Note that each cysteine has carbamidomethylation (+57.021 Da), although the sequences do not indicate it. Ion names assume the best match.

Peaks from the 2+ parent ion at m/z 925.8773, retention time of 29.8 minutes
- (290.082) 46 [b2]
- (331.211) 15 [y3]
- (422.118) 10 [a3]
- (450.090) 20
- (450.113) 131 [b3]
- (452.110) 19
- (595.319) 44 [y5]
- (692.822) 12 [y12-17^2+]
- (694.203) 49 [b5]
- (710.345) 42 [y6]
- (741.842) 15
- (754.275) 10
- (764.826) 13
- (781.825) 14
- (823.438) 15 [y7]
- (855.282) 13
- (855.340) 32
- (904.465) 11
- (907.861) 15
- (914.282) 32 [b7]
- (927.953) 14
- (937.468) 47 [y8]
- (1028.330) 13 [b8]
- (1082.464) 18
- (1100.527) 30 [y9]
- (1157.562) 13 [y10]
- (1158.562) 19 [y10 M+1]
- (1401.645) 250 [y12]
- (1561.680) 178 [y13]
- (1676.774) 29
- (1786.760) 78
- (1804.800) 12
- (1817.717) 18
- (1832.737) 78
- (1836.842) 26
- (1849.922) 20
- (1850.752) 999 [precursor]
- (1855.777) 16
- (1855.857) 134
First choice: CECPM[+15.9949]GYNLDYTGVR 0.98
Mods: oxidation on M5
Molecular formula: C76H115N21O27S3
Theoretical neutral mass: 1849.7433 Da
Precursor mass error: -1.8 ppm
Bonds covered: 9 of 14
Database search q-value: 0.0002
Taxon: Mus musculus
Measured neutral mass: 1849.740 Da
Stretches of unproven order: C1-E2, P4-M5, Y11-T12, G13-R15

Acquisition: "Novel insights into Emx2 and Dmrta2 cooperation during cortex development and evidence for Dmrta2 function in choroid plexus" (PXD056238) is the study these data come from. Organism(s): Mus musculus. The proteins had been digested by trypsin. The experiment used timsTOF Pro as its mass spectrometer.